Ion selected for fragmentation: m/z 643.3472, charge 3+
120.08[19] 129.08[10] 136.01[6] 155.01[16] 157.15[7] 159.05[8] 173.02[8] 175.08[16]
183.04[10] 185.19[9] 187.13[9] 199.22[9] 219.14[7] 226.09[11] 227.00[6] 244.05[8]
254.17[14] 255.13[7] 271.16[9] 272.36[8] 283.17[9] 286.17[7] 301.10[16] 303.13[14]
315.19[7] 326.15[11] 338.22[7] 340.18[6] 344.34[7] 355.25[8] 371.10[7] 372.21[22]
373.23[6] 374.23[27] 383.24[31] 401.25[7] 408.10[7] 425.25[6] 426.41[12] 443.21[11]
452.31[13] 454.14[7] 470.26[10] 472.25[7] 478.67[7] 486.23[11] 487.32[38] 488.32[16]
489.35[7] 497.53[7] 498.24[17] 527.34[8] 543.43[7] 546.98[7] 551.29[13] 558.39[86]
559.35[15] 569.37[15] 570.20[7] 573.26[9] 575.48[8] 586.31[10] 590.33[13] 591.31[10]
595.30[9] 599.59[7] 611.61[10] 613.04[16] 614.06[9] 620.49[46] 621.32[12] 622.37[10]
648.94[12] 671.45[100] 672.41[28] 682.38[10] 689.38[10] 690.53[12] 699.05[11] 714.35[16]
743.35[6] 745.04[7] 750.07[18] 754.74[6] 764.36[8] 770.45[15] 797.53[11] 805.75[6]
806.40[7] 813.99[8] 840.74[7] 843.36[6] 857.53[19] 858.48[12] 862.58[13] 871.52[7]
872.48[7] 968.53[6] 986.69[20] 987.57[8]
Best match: GDQAAFVPGVESVIALAQR
How sure: 99%
Could also be: none in contention
Formula: C85H138N24O27 | Mass error: +1.8 ppm | Intensity explained: 51% | Bonds covered: 16 of 18 | Precursor neutral mass: 1927.020 Da
What each peak is:
175.08: y1
303.13: y2
374.23: y3
487.32: y4
558.39: y5
671.45: y6
770.45: y7
857.53: y8
986.69: y9
543.43: y10²⁺
620.49: y12²⁺
743.35: y14²⁺
173.02: b2
301.10: b3
372.21: b4
443.21: b5
590.33: b6
689.38: b7
843.36: b9
157.15: y1-H2O
286.17: y2-NH3
470.26: y4-NH3
968.53: y9-H2O
155.01: b2-H2O
283.17: b3-H2O
425.25: b5-H2O
573.26: b6-NH3
120.08: Imm-F
373.23: b4 iso1
488.32: y4 iso1
559.35: y5 iso1
672.41: y6 iso1
858.48: y8 iso1
987.57: y9 iso1

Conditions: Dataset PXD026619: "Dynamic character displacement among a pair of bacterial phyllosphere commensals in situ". Species in the dataset: Rhizobium sp. Leaf68 and Sphingomonas sp. Leaf257. Two leaf commensal bacteria, Sphingomonas Leaf257 and Rhizobium Leaf68, were recovered from Arabidopsis phyllosphere after mono- or co-colonization and their proteomes compared. Growth on agar served as a reference to in planta conditions. The aim was to test whether co-occurrence shifts proteome allocation. Digested with trypsin. Fragment spectra were generated by HCD and measured on Orbitrap Fusion. Expect fragment mass errors of up to 0.5 m/z.